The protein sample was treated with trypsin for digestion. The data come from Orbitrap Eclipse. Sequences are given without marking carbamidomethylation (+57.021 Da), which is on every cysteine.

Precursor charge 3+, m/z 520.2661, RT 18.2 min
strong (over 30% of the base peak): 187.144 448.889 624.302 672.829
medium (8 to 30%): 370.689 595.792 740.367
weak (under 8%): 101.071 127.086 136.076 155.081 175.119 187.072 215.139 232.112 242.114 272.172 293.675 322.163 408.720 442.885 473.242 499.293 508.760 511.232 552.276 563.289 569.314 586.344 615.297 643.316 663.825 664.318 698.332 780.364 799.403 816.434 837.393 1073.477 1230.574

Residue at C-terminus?
R, that is, arginine.

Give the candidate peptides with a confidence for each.
TIPGSSAETEASRPR
Probability correct: 99%

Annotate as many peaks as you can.
127.086 [internal PG-CO]; 155.081 [internal PG]; 175.119 [y1]; 187.144 [a2]; 215.139 [b2]; 242.114 [internal PGS]; 272.172 [y2]; 293.675 [y5^2+]; 408.720 [y7^2+]; 448.889 [y13^3+]; 473.242 [y8^2+]; 508.760 [y9^2+]; 552.276 [y10^2+]; 569.314 [y5-NH3]; 586.344 [y5]; 595.792 [y11^2+]; 615.297 [y12-H2O^2+]; 624.302 [y12^2+]; 663.825 [y13-H2O^2+]; 664.318 [y13-NH3^2+]; 672.829 [y13^2+]; 799.403 [y7-NH3]; 816.434 [y7]; 1230.574 [y12-NH3]